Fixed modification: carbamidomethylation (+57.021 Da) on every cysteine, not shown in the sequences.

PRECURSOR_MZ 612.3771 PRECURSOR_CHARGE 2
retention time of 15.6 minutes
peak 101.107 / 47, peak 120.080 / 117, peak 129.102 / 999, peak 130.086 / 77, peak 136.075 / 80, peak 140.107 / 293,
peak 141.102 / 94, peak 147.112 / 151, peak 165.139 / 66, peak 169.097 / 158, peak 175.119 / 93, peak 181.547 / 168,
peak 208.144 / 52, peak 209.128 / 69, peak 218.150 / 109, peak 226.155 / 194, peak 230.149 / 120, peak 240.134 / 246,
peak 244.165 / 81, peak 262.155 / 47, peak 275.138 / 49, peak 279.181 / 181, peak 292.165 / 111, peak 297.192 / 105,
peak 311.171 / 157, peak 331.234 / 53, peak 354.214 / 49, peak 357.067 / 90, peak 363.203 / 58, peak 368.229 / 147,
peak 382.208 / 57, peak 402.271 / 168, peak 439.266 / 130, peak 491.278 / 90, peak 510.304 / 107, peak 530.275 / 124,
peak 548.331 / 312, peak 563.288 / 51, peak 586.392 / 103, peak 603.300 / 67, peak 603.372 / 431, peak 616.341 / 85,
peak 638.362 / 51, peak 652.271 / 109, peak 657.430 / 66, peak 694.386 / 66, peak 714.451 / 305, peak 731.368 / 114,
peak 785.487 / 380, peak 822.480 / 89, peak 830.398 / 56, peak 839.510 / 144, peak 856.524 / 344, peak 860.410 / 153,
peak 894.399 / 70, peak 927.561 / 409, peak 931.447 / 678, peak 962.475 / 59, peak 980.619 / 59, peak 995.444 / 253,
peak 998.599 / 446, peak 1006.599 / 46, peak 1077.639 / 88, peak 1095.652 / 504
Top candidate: KPAAAAGAK[Propionyl]K[Propionyl]AK
P(correct): 0.90
Mods: propionylation on K9 and propionylation on K10 | Molecular formula: C55H98N16O15 | Intensity explained: 65% | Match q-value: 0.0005 | Protein: Histone H1.4 (H1-4, P10412) | Position in protein: 160-171 | Species: Homo sapiens | Order not fixed by the main ion series: none
Interpreted peaks: y(1) +K at 147.112; y(2) +A at 218.150; y(3) +K[Propionyl] at 402.271; y(4) +K[Propionyl] at 586.392; y(5) +A at 657.430; y(6) +G at 714.451; y(7) +A at 785.487; y(8) +A at 856.524; y(9) +A at 927.561; y(10) +A at 998.599; y(11) +P at 1095.652; y(11)²⁺ at 548.331; b(2) +KP at 226.155; b(3) +A at 297.192; b(4) +A at 368.229; b(5) +A at 439.266; b(6) +A at 510.304; b(8) +GA at 638.362; b(9) +K[Propionyl] at 822.480; b(10) +K[Propionyl] at 1006.599; b(11) +A at 1077.639; y(1)-H2O at 129.102; y(1)-NH3 at 130.086; b(2)-H2O at 208.144; b(2)-NH3 at 209.128; b(3)-H2O at 279.181; b(8)-NH3²⁺ at 311.171; a(1) at 101.107; prec-H2O²⁺ at 603.372; PA-CO internal at 141.102; PA internal at 169.097; PAA internal at 240.134; PAAAA internal at 382.208

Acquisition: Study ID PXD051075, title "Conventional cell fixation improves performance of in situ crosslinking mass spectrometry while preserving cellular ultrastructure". Species listed for the study: Escherichia coli and Homo sapiens. Live, formaldehyde-fixed or fixed+permeabilized A549 cells labeled with 1 mM NHS ester for 30 min, Tris-quenched, formaldehyde reversed by boiling, SP3 cleanup, trypsin digest, C18 ZipTip; nanoLC C18 50 cm, Orbitrap Eclipse DDA stepped HCD. The sample: strain: A549; material: cells; treatment: 4% formaldehyde fixation; dose: 1 mM labeling reagent; time: 30 min labeling; medium: Ham's F-12K with 10% FBS. The digesting enzyme was trypsin. Instrument: Orbitrap Eclipse; fragmentation: HCD.